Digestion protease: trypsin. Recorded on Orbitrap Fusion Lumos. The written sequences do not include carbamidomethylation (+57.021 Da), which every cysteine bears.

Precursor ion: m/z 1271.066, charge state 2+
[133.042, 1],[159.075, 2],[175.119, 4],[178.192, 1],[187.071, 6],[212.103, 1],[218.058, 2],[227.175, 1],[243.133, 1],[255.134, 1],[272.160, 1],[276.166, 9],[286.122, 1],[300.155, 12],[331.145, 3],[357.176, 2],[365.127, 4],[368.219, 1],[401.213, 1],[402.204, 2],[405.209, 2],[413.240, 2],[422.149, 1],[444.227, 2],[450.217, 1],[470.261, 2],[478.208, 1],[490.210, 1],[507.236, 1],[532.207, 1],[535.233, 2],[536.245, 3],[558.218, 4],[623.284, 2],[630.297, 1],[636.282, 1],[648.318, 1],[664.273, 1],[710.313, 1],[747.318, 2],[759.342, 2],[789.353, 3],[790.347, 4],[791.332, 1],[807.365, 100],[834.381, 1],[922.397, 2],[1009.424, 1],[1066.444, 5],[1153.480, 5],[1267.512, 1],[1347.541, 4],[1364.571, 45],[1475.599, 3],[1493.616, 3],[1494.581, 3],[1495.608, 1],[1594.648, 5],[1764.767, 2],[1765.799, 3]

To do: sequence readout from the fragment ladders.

Since the precursor at m/z 1271.066 has charge 2+, its neutral mass is 2540.117 Da.

Reading from the C-terminal end, the y series starts at water plus a proton (19.018):
y1 175.119: +156.101 = R
y2 276.166: +101.047 = T
y3 405.209: +129.043 = E
y4 536.245: +131.036 = M
y5 623.284: +87.039 = S
y6 710.313: +87.029 = S
y7 807.365: +97.052 = P
y8 922.397: +115.032 = D
y9 1009.424: +87.027 = S
y10 1066.444: +57.020 = G
y11 1153.480: +87.036 = S
y12 1267.512: +114.032 = N
y13 1364.571: +97.059 = P
y14 1493.616: +129.045 = E
y15 1594.648: +101.032 = T
y17 1764.767: +170.119 = possibly A + V, or G + L/I
Between the last y ion and the whole peptide (MH+): 776.36 = a stretch that the mass alone does not identify

Take a proton (1.007) as the start and read the b series from the N-terminus:
b ion 187.071: +186.064 = possibly W, or A + D, or E + G
b ion 300.155: +113.084 = L/I
b ion 413.240: +113.085 = L/I
b ion 470.261: +57.021 = G
b ion 630.297: +160.036 = C(+57.02)
b ion 834.381: +204.084 = possibly F + G

Given the precursor mass, the b ion at 630.297 and the y ion at 1764.767 break bonds that are 147.07 apart: F
Given the precursor mass, the b ion at 834.381 and the y ion at 1764.767 break bonds that are 57.02 apart: G
Given the precursor mass, the b ion at 834.381 and the y ion at 1594.648 break bonds that are 113.10 apart: L/I

Putting the steps together: <186.064>LLGCFGLTEPNSGSDPSSMETR. This is not a full sequence. L stands for leucine or isoleucine, which have the same mass.

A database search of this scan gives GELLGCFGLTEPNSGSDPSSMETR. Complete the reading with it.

186.064 = GE (calculated 186.064)
Calculated mass 2540.116 Da; observed 2540.117 Da.

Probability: 0.99
What each peak is:
* 175.119 = y1 +R
* 276.166 = y2 +T
* 405.209 = y3 +E
* 536.245 = y4 +M
* 623.284 = y5 +S
* 710.313 = y6 +S
* 807.365 = y7 +P
* 922.397 = y8 +D
* 1009.424 = y9 +S
* 1066.444 = y10 +G
* 1153.480 = y11 +S
* 1267.512 = y12 +N
* 1364.571 = y13 +P
* 1493.616 = y14 +E
* 747.318 = y14++
* 1594.648 = y15 +T
* 1764.767 = y17 +GL
* 187.071 = b2 +GE
* 300.155 = b3 +L
* 413.240 = b4 +L
* 470.261 = b5 +G
* 630.297 = b6 +C
* 834.381 = b8 +FG
* 789.353 = y7-H2O
* 790.347 = y7-NH3
* 1347.541 = y13-NH3
* 1475.599 = y14-H2O
* 759.342 = b7-H2O
* 159.075 = a2
* 272.160 = a3
* 212.103 = int(PN)
* 218.058 = int(GC)
* 227.175 = int(LL)
* 243.133 = int(EL)
* 331.145 = int(LGC)
* 365.127 = int(GCF)
* 422.149 = int(GCFG)
* 444.227 = int(LLGC)
* 478.208 = int(LGCF)
* 532.207 = int(PSSME)
* 558.218 = int(PNSGSD)
* 133.042 = C(cam) immonium